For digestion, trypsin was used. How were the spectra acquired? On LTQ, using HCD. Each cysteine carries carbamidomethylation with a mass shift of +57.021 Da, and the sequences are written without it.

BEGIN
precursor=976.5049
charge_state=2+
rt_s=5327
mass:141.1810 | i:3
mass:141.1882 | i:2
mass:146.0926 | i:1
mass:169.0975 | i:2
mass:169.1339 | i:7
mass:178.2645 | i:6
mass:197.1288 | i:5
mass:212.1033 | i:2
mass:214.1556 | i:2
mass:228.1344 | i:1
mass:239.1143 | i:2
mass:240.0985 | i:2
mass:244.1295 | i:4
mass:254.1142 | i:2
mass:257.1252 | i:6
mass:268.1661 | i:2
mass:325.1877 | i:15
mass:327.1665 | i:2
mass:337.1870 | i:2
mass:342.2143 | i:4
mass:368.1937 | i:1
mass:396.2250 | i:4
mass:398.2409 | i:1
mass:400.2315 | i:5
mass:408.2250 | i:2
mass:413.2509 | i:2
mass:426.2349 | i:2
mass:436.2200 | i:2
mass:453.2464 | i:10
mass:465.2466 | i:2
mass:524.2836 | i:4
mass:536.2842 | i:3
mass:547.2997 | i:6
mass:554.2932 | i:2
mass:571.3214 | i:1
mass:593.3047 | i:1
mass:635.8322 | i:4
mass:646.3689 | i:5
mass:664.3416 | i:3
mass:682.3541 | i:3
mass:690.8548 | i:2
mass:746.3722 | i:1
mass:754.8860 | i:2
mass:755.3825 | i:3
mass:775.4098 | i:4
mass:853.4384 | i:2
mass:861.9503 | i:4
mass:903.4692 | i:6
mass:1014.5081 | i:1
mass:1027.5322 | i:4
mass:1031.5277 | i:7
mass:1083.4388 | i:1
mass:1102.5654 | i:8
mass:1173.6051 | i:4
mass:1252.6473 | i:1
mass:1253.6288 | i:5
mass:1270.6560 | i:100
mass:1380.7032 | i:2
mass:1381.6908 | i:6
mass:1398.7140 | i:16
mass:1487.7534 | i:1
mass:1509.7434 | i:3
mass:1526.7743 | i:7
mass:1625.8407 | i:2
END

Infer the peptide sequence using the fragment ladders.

Since the precursor at m/z 976.5049 has charge 2+, its neutral mass is 1950.995 Da.

y ladder (C-terminus first), start = water + proton (19.018):
y2 244.1295: +225.1117 = a gap, perhaps P + Q
y3 400.2315: +156.1020 = R
y4 547.2997: +147.0682 = F
y5 646.3689: +99.0692 = V
y6 775.4098: +129.0409 = E
y7 903.4692: +128.0594 = Q
y8 1031.5277: +128.0585 = Q
y9 1102.5654: +71.0377 = A
y10 1173.6051: +71.0397 = A
y11 1270.6560: +97.0509 = P
y12 1398.7140: +128.0580 = Q
y13 1526.7743: +128.0603 = Q
y14 1625.8407: +99.0664 = V
End of the y ladder to MH+: 326.16 = a gap that this step does not resolve

b series, read from the N-terminus, starting from a proton (1.007):
b? 327.1665: +326.1592 = a gap that this step does not resolve
b? 426.2349: +99.0684 = V
b? 554.2932: +128.0583 = Q
b? 682.3541: +128.0609 = Q

Partial sequence: <326.1592>VQQPAAQQEVFR<225.1117>.

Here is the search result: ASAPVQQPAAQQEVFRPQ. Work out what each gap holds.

326.1592 Da is ASAP, whose residues add up to 326.159.
225.1117 Da is PQ, whose residues add up to 225.111.
Its calculated mass is 1950.991 Da, and the precursor gives 1950.995.

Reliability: secure
Peak annotations: {"internal AP": 169.0975, "internal PV-CO": 169.1339, "internal PV": 197.1288, "b(3)-H2O": 212.1033, "internal VQ": 228.1344, "y(2)": 244.1295, "internal QQ": 257.1252, "internal APV": 268.1661, "internal PVQ": 325.1877, "b(4)": 327.1665, "internal QPAA": 368.1937, "internal APVQ": 396.2250, "a(5)": 398.2409, "y(3)": 400.2315, "b(5)-H2O": 408.2250, "b(5)": 426.2349, "internal PVQQ": 453.2464, "b(6)-H2O": 536.2842, "y(4)": 547.2997, "b(6)": 554.2932, "y(11)^2+": 635.8322, "y(5)": 646.3689, "b(7)-H2O": 664.3416, "b(7)": 682.3541, "y(12)-H2O^2+": 690.8548, "y(13)-H2O^2+": 754.8860, "y(13)-NH3^2+": 755.3825, "y(6)": 775.4098, "y(15)-NH3^2+": 853.4384, "y(15)^2+": 861.9503, "y(7)": 903.4692, "y(8)-NH3": 1014.5081, "y(8)": 1031.5277, "y(9)": 1102.5654, "y(10)": 1173.6051, "y(11)-H2O": 1252.6473, "y(11)-NH3": 1253.6288, "y(11)": 1270.6560, "y(12)-H2O": 1380.7032, "y(12)-NH3": 1381.6908, "y(12)": 1398.7140, "y(13)-NH3": 1509.7434, "y(13)": 1526.7743, "y(14)": 1625.8407}